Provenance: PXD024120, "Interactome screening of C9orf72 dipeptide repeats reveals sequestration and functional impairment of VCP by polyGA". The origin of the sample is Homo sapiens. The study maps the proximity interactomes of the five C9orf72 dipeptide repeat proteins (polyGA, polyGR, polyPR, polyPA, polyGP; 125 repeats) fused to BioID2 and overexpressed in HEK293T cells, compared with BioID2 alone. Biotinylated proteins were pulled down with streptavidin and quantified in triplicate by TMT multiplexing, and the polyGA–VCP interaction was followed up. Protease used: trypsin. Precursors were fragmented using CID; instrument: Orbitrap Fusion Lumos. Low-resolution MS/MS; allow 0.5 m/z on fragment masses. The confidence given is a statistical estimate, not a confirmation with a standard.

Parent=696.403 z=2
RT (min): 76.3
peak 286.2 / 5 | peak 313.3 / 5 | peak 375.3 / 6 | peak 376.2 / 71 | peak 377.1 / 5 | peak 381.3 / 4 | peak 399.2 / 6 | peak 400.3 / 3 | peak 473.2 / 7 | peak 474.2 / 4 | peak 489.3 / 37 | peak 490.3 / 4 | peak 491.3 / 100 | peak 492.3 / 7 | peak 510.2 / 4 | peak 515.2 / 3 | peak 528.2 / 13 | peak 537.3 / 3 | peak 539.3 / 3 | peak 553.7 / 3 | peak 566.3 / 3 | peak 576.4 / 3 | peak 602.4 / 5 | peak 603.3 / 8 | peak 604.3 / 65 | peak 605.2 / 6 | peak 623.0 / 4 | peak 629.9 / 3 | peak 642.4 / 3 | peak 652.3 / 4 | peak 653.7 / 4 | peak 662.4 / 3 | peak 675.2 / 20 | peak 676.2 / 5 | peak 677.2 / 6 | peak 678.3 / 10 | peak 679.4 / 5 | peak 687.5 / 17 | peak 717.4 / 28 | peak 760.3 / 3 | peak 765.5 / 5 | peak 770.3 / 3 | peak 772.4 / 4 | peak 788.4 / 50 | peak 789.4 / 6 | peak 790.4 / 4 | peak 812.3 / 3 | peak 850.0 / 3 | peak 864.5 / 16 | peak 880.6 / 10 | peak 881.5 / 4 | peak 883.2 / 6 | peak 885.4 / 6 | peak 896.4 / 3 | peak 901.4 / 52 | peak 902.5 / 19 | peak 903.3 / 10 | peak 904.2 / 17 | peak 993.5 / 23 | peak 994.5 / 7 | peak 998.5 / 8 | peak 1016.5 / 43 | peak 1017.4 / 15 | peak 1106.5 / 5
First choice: DAVIEFLLDK[TMT6plex] - confident
Modified residues: a TMT 6/10/11-plex tag on K10
Molecular formula: C62[13C]4H107N12[15N]O19
Calculated mass: 1390.7911 Da
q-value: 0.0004
Protein match: Replication termination factor 2 (RTF2, Q9BY42)
Protein's organism: Homo sapiens
Fragment ions:
peak 286.2 / 5 = b3 | peak 313.3 / 5 = ? | peak 375.3 / 6 = ? | peak 376.2 / 71 = y1 | peak 377.1 / 5 = y1 isotope | peak 381.3 / 4 = b4-H2O | peak 399.2 / 6 = b4 | peak 400.3 / 3 = ? | peak 473.2 / 7 = y2-H2O | peak 474.2 / 4 = ? | peak 489.3 / 37 = ? | peak 490.3 / 4 = ? | peak 491.3 / 100 = y2 | peak 492.3 / 7 = y2 isotope | peak 510.2 / 4 = b5-H2O | peak 515.2 / 3 = ? | peak 528.2 / 13 = b5 | peak 537.3 / 3 = ? | peak 539.3 / 3 = ? | peak 553.7 / 3 = ? | peak 566.3 / 3 = ? | peak 576.4 / 3 = ? | peak 602.4 / 5 = ? | peak 603.3 / 8 = y8 2+ | peak 604.3 / 65 = y3 | peak 605.2 / 6 = y3 isotope | peak 623.0 / 4 = ? | peak 629.9 / 3 = ? | peak 642.4 / 3 = ? | peak 652.3 / 4 = ? | peak 653.7 / 4 = ? | peak 662.4 / 3 = ? | peak 675.2 / 20 = b6 | peak 676.2 / 5 = b6 isotope | peak 677.2 / 6 = ? | peak 678.3 / 10 = ? | peak 679.4 / 5 = ? | peak 687.5 / 17 = precursor-H2O 2+ | peak 717.4 / 28 = y4 | peak 760.3 / 3 = ? | peak 765.5 / 5 = ? | peak 770.3 / 3 = b7-H2O | peak 772.4 / 4 = ? | peak 788.4 / 50 = b7 | peak 789.4 / 6 = b7 isotope | peak 790.4 / 4 = ? | peak 812.3 / 3 = ? | peak 850.0 / 3 = ? | peak 864.5 / 16 = y5 | peak 880.6 / 10 = ? | peak 881.5 / 4 = ? | peak 883.2 / 6 = ? | peak 885.4 / 6 = ? | peak 896.4 / 3 = ? | peak 901.4 / 52 = b8 | peak 902.5 / 19 = b8 isotope | peak 903.3 / 10 = ? | peak 904.2 / 17 = ? | peak 993.5 / 23 = y6 | peak 994.5 / 7 = y6 isotope | peak 998.5 / 8 = b9-H2O | peak 1016.5 / 43 = b9 | peak 1017.4 / 15 = b9 isotope | peak 1106.5 / 5 = y7